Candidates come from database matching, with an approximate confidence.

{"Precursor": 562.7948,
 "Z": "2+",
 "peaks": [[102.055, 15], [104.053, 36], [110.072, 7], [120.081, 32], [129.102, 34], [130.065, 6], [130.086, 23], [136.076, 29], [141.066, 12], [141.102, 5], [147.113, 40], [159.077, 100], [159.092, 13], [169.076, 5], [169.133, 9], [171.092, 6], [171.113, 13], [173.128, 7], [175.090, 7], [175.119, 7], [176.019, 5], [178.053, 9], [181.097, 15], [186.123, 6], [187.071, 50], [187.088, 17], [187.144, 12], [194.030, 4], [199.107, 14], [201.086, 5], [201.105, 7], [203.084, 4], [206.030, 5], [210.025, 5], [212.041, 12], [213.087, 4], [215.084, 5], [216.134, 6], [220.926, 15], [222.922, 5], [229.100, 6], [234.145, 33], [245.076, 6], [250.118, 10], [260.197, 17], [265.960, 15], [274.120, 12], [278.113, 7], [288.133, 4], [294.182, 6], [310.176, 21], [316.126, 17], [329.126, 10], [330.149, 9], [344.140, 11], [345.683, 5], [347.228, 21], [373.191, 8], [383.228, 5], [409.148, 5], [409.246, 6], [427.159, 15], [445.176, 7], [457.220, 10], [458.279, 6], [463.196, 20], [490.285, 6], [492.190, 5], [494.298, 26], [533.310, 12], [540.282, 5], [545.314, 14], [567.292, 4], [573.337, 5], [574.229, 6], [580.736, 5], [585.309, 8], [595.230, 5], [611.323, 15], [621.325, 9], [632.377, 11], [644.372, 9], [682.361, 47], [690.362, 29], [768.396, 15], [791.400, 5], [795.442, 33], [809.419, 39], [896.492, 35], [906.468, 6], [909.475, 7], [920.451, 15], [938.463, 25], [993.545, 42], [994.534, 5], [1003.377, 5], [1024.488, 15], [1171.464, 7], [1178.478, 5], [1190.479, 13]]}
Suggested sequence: MPTIAAMVYK
Confidence: confident, 99%
Precursor error: -1.7 ppm
Bonds covered: 9 of 9
Neutral mass: 1123.575 Da
Matched peaks: {"y(1)": 147.11, "y(2)": 310.18, "y(3)": 409.25, "y(4)": 540.28, "y(5)": 611.32, "y(6)": 682.36, "y(7)": 795.44, "y(8)": 896.49, "y(9)": 993.55, "b(2)": 229.10, "b(3)": 330.15, "b(6)": 585.31, "y(1)-H2O": 129.10, "y(1)-NH3": 130.09, "b(6)-H2O": 567.29, "a(2)": 201.11, "internal-AAM": 274.12, "internal-AAMV": 373.19, "internal-PTIA": 383.23, "immonium M": 104.05, "immonium Y": 136.08}

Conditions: Protein digestion was performed with trypsin. Processing: isotope clusters collapsed and converted to charge 1; other peaks left as measured.